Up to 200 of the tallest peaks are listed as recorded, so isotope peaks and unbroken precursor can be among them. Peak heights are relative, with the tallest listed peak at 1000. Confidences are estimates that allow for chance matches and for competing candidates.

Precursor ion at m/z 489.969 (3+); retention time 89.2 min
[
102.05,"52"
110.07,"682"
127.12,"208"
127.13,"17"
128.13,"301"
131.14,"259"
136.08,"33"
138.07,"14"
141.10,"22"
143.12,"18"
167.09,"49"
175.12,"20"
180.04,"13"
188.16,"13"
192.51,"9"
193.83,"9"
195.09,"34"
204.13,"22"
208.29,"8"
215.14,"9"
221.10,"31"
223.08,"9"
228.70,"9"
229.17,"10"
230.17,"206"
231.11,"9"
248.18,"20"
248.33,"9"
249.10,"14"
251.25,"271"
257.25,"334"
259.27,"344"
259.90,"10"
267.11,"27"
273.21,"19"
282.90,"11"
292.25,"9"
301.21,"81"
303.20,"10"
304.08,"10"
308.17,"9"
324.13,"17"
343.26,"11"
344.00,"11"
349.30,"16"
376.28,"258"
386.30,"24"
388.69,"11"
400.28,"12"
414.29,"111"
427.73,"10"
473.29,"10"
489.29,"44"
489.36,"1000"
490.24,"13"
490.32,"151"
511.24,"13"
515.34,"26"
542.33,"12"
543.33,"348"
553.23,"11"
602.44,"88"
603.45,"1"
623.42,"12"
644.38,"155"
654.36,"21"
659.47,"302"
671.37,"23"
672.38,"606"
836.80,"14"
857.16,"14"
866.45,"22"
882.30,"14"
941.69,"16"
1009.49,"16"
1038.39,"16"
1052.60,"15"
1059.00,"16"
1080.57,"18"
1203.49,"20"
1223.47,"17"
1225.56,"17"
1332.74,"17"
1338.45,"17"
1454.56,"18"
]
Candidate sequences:
- [TMT6plex]-ALEEHGILK[TMT6plex] (0.99)
Modified residues: a TMT 6/10/11-plex tag on the N-terminus and a TMT 6/10/11-plex tag on K9
Protein match: PNPLA domain-containing protein (MGAL_10B089083, A0A8B6FL44)
Protein positions: 95-103
Order taken from the database: none
Ions assigned: 376.28 y1, 602.44 y3, 659.47 y4, 301.21 b1, 414.29 b2, 543.33 b3, 672.38 b4, 866.45 b6, 654.36 b4-H2O, 273.21 a1, 386.30 a2, 515.34 a3, 644.38 a4, 167.09 internal HG-CO, 195.09 internal HG, 249.10 internal EH-H2O, 267.11 internal EH, 308.17 internal HGI, 324.13 internal EHG, 102.05 Imm-E, 110.07 Imm-H, 230.17 intact tag, 127.12 reporter, 127.13 reporter, 128.13 reporter, 131.14 reporter, 603.45 y3 isotope

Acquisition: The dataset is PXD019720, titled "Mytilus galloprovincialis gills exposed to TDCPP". organism=Mytilus galloprovincialis. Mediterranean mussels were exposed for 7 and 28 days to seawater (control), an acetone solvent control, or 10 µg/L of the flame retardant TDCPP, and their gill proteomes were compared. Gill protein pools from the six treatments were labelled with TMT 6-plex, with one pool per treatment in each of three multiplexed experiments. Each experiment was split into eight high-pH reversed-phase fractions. The sample: run type: fraction series; material: gills; mixed conditions: control, solvent control (acetone) and TDCPP 10 µg/L at 7 and 28 days; extract: high pH reversed-phase peptide fraction; fraction: fraction 4. Proteins were proteolysed with trypsin. The mass spectrometer used for acquisition was LTQ Orbitrap Elite.